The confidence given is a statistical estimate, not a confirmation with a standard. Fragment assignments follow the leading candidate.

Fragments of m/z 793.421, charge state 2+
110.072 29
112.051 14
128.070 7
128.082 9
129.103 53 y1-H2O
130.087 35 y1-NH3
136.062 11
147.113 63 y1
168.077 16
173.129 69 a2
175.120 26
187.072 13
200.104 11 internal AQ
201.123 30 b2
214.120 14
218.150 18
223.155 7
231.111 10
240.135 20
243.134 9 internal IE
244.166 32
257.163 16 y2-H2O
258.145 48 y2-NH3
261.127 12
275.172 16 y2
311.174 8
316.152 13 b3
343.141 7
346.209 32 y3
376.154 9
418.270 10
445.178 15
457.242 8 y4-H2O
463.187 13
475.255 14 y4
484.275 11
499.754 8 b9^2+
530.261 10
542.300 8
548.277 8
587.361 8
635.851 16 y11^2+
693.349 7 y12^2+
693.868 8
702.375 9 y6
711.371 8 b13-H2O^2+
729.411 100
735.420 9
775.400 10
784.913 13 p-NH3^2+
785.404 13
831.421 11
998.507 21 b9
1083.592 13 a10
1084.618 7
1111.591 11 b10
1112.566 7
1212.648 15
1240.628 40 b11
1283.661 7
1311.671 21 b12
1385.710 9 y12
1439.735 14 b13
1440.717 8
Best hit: TVDNLNRANIEAQK
Certainty: very high
Modifications: none
Chemical formula: C65H112N22O24
Matched intensity: 53%
Protein's organism: Caenorhabditis elegans
Observed mass: 1584.827 Da

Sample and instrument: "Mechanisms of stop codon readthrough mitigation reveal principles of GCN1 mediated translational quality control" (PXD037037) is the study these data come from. The study's record names Caenorhabditis elegans and Homo sapiens. The peptides result from digestion with trypsin. Recorded with HCD fragmentation (instrument: Q Exactive HF).